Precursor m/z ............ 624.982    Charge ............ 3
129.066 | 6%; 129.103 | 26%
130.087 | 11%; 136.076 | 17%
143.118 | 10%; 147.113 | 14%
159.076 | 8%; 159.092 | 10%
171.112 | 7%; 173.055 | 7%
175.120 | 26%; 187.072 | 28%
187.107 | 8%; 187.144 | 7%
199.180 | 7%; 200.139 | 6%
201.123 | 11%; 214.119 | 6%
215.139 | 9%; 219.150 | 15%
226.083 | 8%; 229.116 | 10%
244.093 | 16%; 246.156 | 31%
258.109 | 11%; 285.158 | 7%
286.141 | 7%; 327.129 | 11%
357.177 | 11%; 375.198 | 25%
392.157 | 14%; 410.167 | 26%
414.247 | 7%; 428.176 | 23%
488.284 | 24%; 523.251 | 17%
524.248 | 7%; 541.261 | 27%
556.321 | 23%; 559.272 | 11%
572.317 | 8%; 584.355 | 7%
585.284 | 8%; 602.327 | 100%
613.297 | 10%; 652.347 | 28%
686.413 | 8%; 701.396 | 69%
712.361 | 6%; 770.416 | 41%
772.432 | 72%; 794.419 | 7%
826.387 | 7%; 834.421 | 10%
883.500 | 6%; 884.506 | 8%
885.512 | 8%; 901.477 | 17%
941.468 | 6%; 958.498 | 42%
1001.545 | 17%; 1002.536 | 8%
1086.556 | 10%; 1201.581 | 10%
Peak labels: 602.327 y5, 772.432 y7, 701.396 y6, 958.498 y9, 246.156 y2, 187.072 internal GE, 541.261 b5-18, 175.120 y1, 375.198 y3, 488.284 y4, 428.176 b4-18, 901.477 y8, 244.093 b2, 559.272 b5, 258.109 internal AGE, 201.123 internal ID-28, 357.177 internal NIE, 327.129 b3-18, 143.118 internal AV-28, 1201.581 y12, 1086.556 y11, 229.116 internal ID, 215.139 internal TI, 226.083 b2-18, 159.076 internal GE-28, 173.055 internal DG, 286.141 internal IDG, 285.158 internal AVN, 171.112 internal AV, 187.144 internal TI-28, 941.468 y9-17, 214.119 internal VN, 129.066 internal GA
ID: ENTTIIDGAGEAVNIEAR
Conf.: 99%
Modified residues: none; Chemical formula: C77H129N23O31; Theoretical neutral mass: 1871.9225 Da; Share of listed intensity explained: 63%; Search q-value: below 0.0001; Observed mass: 1871.924 Da; Stretches of unproven order: E1-N2, T3-I5, G8-A9

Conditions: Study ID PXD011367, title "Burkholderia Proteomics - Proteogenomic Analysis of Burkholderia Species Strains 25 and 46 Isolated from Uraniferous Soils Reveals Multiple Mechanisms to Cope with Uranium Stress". The origin of the sample is Burkholderia sp. H5.7(2011). Conditions of this sample: strain: SRS-46; genome: SAMN08567954; material: cells; treatment: untreated (no uranium); dose: 0 µM uranium; time: 1 day; medium: 4 M medium with 0.04% yeast extract. Enzyme: trypsin. Instrument of acquisition: Q Exactive.